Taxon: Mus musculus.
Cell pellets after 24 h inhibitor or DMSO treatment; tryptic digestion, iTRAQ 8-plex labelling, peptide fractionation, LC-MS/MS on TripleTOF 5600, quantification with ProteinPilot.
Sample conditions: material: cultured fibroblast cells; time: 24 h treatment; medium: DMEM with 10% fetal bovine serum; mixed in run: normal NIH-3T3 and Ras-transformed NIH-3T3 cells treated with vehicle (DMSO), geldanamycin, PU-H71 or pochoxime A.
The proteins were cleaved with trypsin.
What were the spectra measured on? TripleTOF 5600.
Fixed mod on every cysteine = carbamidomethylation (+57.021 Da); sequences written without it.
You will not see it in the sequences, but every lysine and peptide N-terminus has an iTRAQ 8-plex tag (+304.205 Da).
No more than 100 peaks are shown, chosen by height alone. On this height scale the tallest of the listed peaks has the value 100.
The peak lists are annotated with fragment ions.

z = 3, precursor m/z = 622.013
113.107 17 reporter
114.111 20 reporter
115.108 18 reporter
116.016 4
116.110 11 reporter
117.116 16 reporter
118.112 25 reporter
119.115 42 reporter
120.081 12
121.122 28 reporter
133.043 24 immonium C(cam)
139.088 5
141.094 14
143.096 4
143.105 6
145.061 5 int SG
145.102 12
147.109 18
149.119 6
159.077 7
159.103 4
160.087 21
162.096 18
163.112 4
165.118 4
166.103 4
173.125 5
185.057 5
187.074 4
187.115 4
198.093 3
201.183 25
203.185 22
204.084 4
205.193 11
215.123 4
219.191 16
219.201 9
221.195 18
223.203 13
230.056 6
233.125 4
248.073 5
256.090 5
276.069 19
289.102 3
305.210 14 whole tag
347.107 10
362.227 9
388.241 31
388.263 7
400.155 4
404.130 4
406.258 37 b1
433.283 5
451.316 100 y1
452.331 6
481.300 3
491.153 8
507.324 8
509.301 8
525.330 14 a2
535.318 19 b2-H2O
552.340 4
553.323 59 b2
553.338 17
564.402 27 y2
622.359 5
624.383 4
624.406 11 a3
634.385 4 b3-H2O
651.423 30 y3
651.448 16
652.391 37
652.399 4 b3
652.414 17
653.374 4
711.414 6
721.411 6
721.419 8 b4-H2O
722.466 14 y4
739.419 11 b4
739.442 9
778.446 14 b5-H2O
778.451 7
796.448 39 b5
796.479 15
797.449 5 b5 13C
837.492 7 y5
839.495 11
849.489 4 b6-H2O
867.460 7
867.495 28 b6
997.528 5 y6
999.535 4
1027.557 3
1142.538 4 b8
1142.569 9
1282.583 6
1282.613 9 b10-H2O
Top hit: TFVSGACDASIK (90%)
Explained intensity: 52% | Protein match: Guanine nucleotide-binding protein G(I)/G(S)/G(T) subunit beta-2 (Gnb2, P62880) | Residues the ladder does not order: none